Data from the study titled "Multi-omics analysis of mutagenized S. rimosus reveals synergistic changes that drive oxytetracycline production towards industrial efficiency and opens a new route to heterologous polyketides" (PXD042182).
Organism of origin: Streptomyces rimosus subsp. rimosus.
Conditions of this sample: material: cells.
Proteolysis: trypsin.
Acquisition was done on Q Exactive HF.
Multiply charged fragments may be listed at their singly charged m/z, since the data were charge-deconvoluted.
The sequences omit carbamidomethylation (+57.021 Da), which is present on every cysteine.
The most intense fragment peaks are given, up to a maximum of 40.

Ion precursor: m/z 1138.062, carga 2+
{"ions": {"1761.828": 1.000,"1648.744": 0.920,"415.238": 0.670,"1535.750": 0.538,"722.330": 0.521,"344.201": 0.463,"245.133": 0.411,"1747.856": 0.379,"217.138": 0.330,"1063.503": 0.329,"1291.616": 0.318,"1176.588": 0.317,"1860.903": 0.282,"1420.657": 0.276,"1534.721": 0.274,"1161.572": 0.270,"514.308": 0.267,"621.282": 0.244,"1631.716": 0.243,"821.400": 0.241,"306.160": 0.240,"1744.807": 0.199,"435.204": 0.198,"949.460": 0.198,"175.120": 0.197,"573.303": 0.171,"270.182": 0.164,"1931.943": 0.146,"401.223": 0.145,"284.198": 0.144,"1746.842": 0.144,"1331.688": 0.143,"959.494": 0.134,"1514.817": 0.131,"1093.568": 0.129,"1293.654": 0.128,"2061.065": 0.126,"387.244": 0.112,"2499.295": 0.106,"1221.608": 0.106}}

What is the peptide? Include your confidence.
MIVAVLNNEDLNQVTWEMR, very strong, 99%

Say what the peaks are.
y14: 1761.828
y13: 1648.744
b4: 415.238
y5: 722.330
b3: 344.201
b2: 245.133
a2: 217.138
y8: 1063.503
y10: 1291.616
y9: 1176.588
y15: 1860.903
y11: 1420.657
b5: 514.308
y4: 621.282
y13-NH3: 1631.716
y6: 821.400
y2: 306.160
y14-NH3: 1744.807
y3: 435.204
y7: 949.460
y1: 175.120
int. VAV: 270.182
y16: 1931.943
int. IVA: 284.198
a4: 387.244

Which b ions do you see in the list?
b2, b3, b4 and b5.